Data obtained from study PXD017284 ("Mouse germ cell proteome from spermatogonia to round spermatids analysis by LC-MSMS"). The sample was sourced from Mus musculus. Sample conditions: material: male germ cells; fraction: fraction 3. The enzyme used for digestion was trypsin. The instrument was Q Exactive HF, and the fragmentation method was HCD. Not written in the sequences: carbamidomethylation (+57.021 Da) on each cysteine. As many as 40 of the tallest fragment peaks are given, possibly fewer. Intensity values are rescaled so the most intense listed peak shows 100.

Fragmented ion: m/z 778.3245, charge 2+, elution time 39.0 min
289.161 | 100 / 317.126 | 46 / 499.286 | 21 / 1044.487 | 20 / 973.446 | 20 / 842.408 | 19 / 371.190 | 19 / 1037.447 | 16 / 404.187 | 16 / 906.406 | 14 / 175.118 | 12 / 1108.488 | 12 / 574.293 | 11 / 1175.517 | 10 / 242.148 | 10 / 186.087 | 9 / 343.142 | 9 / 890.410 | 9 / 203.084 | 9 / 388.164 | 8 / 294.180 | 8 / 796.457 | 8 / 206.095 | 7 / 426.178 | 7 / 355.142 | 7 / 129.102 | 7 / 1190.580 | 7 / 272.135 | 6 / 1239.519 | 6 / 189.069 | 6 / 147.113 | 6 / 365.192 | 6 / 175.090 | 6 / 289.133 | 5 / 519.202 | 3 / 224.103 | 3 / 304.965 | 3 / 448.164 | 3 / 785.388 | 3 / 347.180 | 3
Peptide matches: {"MGQMAMGGAM(ox)GIN(deam)NR": "70%", "MGQMAM(ox)GGAMGIN(deam)NR": "30%"}
Protein: Non-POU domain-containing octamer-binding protein (Nono, Q99K48)
Protein positions: 386-400
Organism: Mus musculus
Neutral mass: 1554.634 Da
Fragment matches (first sequence): 175.118: y1 | 289.161: y2 | 404.187: y3 | 574.293: y5 | 906.406: y9 | 1037.447: y10 | 1108.488: y11 | 1239.519: y12 | 189.069: b2 | 317.126: b3 | 448.164: b4 | 519.202: b5 | 272.135: y2-NH3 | 785.388: y8-CH4SO | 842.408: y9-CH4SO | 973.446: y10-CH4SO | 1044.487: y11-CH4SO | 289.133: a3 | 175.090: internal MA-CO | 186.087: internal GQ | 203.084: internal MA | 388.164: internal GQMA